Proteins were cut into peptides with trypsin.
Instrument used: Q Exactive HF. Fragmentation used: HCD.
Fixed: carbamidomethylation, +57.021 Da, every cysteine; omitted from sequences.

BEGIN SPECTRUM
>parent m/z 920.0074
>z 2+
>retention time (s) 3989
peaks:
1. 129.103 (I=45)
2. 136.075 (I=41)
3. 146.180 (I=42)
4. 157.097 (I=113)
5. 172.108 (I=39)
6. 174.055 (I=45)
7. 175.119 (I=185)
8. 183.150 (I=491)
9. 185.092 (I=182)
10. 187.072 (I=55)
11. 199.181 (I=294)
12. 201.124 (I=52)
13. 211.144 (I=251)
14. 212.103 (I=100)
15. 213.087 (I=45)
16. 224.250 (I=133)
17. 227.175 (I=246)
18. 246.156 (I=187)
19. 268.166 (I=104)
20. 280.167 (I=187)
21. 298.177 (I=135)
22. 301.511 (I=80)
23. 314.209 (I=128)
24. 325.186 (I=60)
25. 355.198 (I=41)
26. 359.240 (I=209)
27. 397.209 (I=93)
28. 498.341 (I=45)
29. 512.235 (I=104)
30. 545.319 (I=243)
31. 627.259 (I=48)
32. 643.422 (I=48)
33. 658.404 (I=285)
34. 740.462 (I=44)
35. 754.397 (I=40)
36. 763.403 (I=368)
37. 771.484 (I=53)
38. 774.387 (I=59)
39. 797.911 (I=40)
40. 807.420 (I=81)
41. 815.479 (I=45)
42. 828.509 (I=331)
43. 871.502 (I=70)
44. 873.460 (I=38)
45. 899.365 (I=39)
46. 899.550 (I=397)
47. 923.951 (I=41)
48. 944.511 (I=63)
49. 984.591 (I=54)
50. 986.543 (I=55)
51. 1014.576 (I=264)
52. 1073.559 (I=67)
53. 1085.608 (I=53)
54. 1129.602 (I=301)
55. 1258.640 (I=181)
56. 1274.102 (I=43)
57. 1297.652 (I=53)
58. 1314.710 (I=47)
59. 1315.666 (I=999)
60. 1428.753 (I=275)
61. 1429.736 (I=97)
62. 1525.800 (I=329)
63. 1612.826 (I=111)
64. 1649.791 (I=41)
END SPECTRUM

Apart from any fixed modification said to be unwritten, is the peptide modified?
Nope.

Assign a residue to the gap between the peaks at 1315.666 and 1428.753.
That is a gap of 113.087, so it matches leucine or isoleucine (L/I) (residue mass 113.084).

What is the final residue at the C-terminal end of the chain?
Arginine, R.

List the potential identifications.
LLSPLGEDDAGILWLAR
ID confidence: 99%

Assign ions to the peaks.
  157.097 int. SP-CO
  175.119 y1
  183.150 int. PL-CO
  185.092 int. SP
  187.072 int. GE
  199.181 a2
  201.124 int. LS
  211.144 int. PL
  227.175 b2
  246.156 y2
  268.166 int. PLG
  280.167 int. LSP-H2O
  298.177 int. LSP
  314.209 b3
  355.198 int. SPLG
  359.240 y3
  397.209 int. PLGE
  512.235 int. PLGED
  545.319 y4
  627.259 int. PLGEDD
  658.404 y5
  754.397 y14-H2O^2
  763.403 y14^2
  771.484 y6
  797.911 y15-H2O^2
  807.420 b8-H2O
  828.509 y7
  899.550 y8
  1014.576 y9
  1129.602 y10
  1258.640 y11
  1297.652 y12-H2O
  1315.666 y12
  1428.753 y13
  1525.800 y14
  1612.826 y15